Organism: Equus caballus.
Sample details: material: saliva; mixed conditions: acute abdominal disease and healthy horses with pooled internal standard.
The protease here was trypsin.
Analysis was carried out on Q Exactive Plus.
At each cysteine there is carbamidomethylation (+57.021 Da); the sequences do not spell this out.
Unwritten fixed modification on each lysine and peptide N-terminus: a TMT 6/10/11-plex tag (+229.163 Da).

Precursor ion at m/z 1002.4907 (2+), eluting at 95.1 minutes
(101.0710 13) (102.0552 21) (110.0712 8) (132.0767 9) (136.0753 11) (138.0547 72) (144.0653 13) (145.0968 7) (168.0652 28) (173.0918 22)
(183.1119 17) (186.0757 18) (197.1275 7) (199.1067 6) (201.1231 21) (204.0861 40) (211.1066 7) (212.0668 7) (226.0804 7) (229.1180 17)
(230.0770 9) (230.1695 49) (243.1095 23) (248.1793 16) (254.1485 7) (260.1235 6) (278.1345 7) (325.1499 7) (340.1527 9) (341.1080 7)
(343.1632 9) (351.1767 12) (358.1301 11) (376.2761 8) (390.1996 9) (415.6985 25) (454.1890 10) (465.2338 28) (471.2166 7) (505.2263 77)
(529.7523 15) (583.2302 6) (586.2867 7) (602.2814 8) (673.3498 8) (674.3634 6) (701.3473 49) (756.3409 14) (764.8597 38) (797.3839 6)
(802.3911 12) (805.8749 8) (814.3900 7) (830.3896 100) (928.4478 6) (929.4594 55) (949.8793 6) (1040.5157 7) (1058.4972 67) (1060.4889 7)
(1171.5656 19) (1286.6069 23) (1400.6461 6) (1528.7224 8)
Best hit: CDPVEVELDNQVVTAS
Reliability: 99%
Formula: C81[13C]4H139N20[15N]O32S | Calculated monoisotopic mass: 2002.9720 Da | Precursor error: -2.6 ppm | Termini: one end was not made by the enzyme
Fragment ions:
830.3896	b5
505.2263	b2
1058.4972	b7
929.4594	b6
230.1695	whole tag
701.3473	b4
1286.6069	b9
102.0552	immonium E
101.0710	immonium Q
802.3911	a5
390.1996	b1
343.1632	int. LDN
602.2814	b3
1528.7224	b11
673.3498	a4
471.2166	int. LDNQ
278.1345	y3
1400.6461	b10
260.1235	y3-H2O